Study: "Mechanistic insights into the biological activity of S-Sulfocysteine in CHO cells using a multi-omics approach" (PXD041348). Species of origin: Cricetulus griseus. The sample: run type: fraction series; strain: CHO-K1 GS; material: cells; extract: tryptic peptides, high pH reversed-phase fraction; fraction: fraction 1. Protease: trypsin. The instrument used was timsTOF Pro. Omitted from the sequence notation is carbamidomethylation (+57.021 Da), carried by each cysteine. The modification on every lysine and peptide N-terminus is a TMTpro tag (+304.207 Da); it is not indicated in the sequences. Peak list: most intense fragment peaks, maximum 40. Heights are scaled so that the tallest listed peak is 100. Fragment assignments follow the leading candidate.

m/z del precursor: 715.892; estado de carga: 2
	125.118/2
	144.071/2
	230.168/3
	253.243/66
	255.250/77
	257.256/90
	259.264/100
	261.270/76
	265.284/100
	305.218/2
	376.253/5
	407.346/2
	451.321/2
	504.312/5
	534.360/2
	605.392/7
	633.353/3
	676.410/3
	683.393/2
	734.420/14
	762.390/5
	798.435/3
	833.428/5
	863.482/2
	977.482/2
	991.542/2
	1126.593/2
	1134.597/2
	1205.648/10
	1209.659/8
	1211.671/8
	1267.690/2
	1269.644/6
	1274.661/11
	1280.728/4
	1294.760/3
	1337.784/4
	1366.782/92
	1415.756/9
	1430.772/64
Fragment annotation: 451.32 (y1 +K) | 798.44 (y4 +EAM[+15.9949]) | 376.25 (b1 +A) | 504.31 (b2 +Q) | 633.35 (b3 +E) | 762.39 (b4 +E) | 833.43 (b5 +A) | 534.36 (y2-CH4SO) | 605.39 (y3-CH4SO) | 863.48 (y5-CH4SO) | 991.54 (y6-CH4SO) | 1430.77 (p)
Rank 1: AQEEAM[+15.9949]K (prob. 90%)
Mods: oxidation on M6; Monoisotopic mass: 1429.7732 Da; Intensity explained: 13%; Backbone bonds with an ion: 6 of 6; Protein match: Intercellular adhesion molecule 1 (ICAM1, Q9ERF7); Precursor neutral mass: 1429.769 Da